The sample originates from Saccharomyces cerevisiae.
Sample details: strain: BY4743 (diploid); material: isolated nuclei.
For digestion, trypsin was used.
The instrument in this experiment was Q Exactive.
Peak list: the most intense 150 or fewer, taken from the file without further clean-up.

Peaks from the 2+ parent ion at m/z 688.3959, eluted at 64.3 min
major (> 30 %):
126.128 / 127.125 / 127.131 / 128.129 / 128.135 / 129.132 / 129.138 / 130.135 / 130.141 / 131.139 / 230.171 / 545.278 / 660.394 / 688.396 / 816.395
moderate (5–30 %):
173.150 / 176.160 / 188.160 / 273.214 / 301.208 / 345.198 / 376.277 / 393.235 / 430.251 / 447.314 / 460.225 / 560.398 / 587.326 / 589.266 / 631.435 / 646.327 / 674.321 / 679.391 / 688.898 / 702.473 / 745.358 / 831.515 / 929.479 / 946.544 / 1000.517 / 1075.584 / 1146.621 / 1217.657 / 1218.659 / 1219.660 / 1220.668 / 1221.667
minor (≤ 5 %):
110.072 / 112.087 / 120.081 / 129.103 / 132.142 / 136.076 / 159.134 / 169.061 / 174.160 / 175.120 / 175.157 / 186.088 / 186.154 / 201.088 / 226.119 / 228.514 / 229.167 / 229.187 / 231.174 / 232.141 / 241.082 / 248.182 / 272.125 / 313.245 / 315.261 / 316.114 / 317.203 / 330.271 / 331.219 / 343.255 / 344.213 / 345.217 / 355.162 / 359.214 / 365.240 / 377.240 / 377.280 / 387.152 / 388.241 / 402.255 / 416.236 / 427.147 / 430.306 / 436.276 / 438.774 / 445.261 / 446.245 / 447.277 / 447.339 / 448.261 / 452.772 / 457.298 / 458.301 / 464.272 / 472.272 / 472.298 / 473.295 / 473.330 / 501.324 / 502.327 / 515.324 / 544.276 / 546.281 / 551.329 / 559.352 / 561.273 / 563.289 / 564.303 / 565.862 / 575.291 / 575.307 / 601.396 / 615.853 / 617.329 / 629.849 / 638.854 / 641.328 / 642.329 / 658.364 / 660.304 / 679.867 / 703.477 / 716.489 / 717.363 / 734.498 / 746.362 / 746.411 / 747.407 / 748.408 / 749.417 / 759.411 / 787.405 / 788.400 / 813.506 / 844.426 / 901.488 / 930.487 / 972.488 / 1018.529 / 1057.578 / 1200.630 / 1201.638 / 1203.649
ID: [+229.1629]-AEDEAALAK[+229.1629]
Chance of being right: 0.99
Elemental formula: C54[13C]8H104N12[15N]2O20
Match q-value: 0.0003
Observed mass: 1374.777 Da
Labelled peaks: 126.13 -> reporter, 127.13 -> reporter, 127.13 -> reporter, 128.13 -> reporter, 128.14 -> reporter, 129.13 -> reporter, 129.14 -> reporter, 130.14 -> reporter, 130.14 -> reporter, 131.14 -> reporter, 132.14 -> reporter isotope, 230.17 -> whole tag, 231.17 -> whole tag isotope, 272.13 -> internal EAA, 273.21 -> a1, 301.21 -> b1, 316.11 -> internal DEA, 376.28 -> y1, 377.28 -> y1 isotope, 387.15 -> internal DEAA, 402.26 -> a2, 430.25 -> b2, 447.31 -> y2, 545.28 -> b3, 546.28 -> b3 isotope, 560.40 -> y3, 631.44 -> y4, 646.33 -> a4, 674.32 -> b4, 679.39 -> parent-H2O++, 688.40 -> parent++, 688.90 -> parent++ isotope, 702.47 -> y5, 703.48 -> y5 isotope, 717.36 -> a5, 745.36 -> b5, 746.36 -> b5 isotope, 788.40 -> a6, 813.51 -> y6-H2O, 816.40 -> b6, 831.52 -> y6, 901.49 -> a7, 929.48 -> b7, 930.49 -> b7 isotope, 946.54 -> y7, 1000.52 -> b8, 1057.58 -> y8-H2O, 1075.58 -> y8